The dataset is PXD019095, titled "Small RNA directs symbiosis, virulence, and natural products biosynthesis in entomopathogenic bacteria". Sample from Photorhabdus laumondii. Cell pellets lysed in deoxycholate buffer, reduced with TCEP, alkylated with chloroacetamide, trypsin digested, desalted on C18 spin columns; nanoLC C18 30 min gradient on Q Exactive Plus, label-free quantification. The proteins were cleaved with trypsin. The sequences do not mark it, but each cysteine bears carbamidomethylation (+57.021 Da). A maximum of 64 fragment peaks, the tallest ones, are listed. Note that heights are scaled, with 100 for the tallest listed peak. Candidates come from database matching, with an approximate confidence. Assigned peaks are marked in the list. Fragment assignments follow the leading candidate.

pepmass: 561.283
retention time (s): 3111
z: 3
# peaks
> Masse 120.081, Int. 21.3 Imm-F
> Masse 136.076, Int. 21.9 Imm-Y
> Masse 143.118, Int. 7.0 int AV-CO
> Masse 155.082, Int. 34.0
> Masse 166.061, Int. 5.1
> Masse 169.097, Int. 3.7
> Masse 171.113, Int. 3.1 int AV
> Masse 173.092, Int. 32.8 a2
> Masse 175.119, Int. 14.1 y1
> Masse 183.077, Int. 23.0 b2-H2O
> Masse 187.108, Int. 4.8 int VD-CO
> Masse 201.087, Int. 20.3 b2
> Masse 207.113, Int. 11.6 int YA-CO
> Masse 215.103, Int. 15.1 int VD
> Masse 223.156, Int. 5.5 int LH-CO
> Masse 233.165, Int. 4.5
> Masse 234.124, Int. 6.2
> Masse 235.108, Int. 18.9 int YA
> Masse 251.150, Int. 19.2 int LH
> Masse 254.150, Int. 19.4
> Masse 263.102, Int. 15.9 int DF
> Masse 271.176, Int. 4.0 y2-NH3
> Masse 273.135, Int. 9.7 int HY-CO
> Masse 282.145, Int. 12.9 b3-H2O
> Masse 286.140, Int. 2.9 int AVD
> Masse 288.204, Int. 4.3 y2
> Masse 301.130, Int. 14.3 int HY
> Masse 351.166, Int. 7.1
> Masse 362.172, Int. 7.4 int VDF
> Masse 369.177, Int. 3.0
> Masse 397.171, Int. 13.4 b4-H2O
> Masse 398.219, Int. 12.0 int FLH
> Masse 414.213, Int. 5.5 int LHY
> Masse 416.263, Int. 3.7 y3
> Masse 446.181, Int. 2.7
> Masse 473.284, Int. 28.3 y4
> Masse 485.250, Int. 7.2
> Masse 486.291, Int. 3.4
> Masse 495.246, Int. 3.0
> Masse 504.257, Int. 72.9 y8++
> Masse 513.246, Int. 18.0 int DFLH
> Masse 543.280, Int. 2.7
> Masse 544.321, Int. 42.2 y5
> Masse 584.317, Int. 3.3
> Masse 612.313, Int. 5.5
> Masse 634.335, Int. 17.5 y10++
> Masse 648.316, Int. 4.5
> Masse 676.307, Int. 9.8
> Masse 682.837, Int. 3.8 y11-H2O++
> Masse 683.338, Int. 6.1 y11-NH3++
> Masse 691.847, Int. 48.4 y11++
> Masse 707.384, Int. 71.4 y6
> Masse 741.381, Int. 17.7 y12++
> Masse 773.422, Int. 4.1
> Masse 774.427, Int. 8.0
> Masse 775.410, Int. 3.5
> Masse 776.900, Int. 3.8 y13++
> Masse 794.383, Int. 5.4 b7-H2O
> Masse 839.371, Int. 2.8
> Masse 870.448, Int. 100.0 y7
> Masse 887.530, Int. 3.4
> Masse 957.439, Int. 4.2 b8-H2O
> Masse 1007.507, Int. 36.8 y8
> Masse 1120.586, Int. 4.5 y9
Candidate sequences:
* EAVDFLHYYAGQIR [99%]
Calculated mass: 1680.8260 Da
Explained intensity: 85%
Backbone bonds with an ion: 13 of 13
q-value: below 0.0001
Protein match: Bifunctional protein PutA (putA, A0A6L9JJ78)
Measured neutral mass: 1680.827 Da
Residues the ladder does not order: none